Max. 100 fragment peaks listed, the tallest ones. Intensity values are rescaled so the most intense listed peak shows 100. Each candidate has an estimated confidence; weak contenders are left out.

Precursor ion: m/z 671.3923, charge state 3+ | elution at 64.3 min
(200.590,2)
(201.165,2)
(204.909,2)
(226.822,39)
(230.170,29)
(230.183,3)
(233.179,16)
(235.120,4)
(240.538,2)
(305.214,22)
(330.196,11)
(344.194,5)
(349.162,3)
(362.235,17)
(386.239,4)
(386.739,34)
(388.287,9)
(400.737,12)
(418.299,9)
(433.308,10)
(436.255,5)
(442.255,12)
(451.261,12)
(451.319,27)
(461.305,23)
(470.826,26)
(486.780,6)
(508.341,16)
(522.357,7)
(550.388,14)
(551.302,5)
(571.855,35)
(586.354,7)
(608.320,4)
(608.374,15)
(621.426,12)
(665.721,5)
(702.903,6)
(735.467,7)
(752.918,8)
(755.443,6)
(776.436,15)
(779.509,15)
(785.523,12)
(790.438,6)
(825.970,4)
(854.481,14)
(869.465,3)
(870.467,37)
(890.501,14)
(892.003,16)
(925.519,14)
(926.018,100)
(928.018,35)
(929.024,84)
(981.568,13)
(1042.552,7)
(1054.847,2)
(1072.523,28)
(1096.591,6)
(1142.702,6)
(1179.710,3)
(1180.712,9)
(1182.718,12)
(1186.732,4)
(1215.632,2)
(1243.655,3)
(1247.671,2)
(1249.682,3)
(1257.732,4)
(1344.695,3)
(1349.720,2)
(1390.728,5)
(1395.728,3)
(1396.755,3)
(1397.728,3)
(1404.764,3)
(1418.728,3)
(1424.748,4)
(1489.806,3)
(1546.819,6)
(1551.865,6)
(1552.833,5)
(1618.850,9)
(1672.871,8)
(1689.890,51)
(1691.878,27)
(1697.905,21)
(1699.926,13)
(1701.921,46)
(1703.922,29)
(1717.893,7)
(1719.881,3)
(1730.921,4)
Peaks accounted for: {"y1 +K(tmtpro)": 451.319, "y2 +G": 508.341, "y3²⁺ +K(tmtpro)": 470.826, "y5 +SD": 1142.702, "y5²⁺": 571.855, "y6 +D": 1257.732, "y7²⁺ +F": 702.903, "y8 +F": 1551.865, "y8²⁺": 776.436, "y9²⁺ +V": 825.970, "b1 +(tmtpro)-G": 362.235, "b2 +V": 461.305, "b3 +F": 608.374, "b4 +F": 755.443, "b5 +D": 870.467, "b7 +SD": 1072.523, "b8²⁺ +K(tmtpro)": 752.918, "a2": 433.308, "parent-NH3³⁺": 665.721, "intact tag": 305.214}
Candidates, best first:
* (tmtpro)-GVFFDSDK(tmtpro)GK(tmtpro), secure
Modified residues: a TMTpro tag on the N-terminus, a TMTpro tag on K8 and a TMTpro tag on K10; Share of listed intensity explained: 26%; Backbone bonds with an ion: 8 of 9; Neutral mass: 2011.155 Da; Peptide ends: one end was not made by the enzyme; Order taken from the database: S6-D7

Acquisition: The digestion used trypsin. Which instrument? Orbitrap Fusion Lumos.